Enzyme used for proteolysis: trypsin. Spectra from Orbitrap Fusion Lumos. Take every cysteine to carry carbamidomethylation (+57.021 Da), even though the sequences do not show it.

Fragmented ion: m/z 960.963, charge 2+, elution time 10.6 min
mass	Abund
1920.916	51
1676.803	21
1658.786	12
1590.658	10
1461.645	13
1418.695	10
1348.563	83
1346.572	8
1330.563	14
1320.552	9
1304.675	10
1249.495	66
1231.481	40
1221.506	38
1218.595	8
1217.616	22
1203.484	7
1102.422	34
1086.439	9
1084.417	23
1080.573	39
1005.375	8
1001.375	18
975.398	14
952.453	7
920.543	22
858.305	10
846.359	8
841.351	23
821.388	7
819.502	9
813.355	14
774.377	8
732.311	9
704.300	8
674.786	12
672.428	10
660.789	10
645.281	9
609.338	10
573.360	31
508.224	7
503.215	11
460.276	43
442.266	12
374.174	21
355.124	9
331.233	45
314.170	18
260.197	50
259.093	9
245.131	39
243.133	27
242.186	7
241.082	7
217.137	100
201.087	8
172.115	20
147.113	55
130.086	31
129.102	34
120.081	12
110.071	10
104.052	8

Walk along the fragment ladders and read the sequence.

Precursor neutral mass is 1919.911 Da (m/z 960.963, charge state 2+).

Start at 19.018 (water plus a proton) and follow the y series from the C-terminus:
y1 147.113: +128.095 = K
y2 260.197: +113.084 = L/I
y3 331.233: +71.036 = A
y4 460.276: +129.043 = E
y5 573.360: +113.084 = L/I
y6 672.428: +99.068 = V
y7 819.502: +147.074 = F
y8 920.543: +101.041 = T
y9 1080.573: +160.030 = C(+57.02)
y11 1304.675: +224.102 = perhaps H + S (order unknown)
y 1676.803: +372.128 = a gap, left open
Delta mass, final y ion to intact peptide (MH+): 244.12 = perhaps F + P, or L/I + M (order unknown)

Series: b; read from: N-terminus; start: a proton (1.007):
b2 245.131: +244.124 = perhaps F + P, or L/I + M (order unknown)
b3 374.174: +129.043 = E
b4 503.215: +129.041 = E
b 841.351: +338.136 = a gap, left open
b 1001.375: +160.024 = C(+57.02)
b 1102.422: +101.047 = T
b 1249.495: +147.073 = F
b 1348.563: +99.068 = V
b 1461.645: +113.082 = L/I

b 503.215 plus y 1304.675 differs from the neutral mass plus two protons by 114.04 = N

From these steps alone: (244.124 Da)EEN(224.102 Da)CTFVLEALK. I and L are not distinguished.

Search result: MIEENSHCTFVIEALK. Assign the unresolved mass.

244.124: MI, 244.125 by calculation
224.102: SH, 224.091 by calculation
The peptide's calculated mass is 1919.912 Da.

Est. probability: 99%
Assignments:
y(1) +K	147.113
y(2) +L	260.197
y(3) +A	331.233
y(4) +E	460.276
y(5) +I	573.360
y(6) +V	672.428
y(7) +F	819.502
y(8) +T	920.543
y(9) +C	1080.573
y(11) +SH	1304.675
y(12) +N	1418.695
y(13)^2 +E	774.377
y(14) +E	1676.803
b(2) +MI	245.131
b(3) +E	374.174
b(4) +E	503.215
b(7) +NSH	841.351
b(8) +C	1001.375
b(9) +T	1102.422
b(10) +F	1249.495
b(11) +V	1348.563
b(11)^2	674.786
b(12) +I	1461.645
y(1)-18	129.102
y(1)-17	130.086
y(2)-18	242.186
y(4)-18	442.266
y(14)-18	1658.786
b(9)-18	1084.417
b(10)-18	1231.481
b(11)-18	1330.563
a(2)	217.137
a(7)	813.355
a(10)	1221.506
precursor-17^2	952.453
precursor	1920.916
internal-EA	201.087
internal-EE-18	241.082
internal-IE	243.133
internal-EE	259.093
internal-IEA	314.170
internal-CTFV	508.224
immonium M	104.052
immonium H	110.071
immonium F	120.081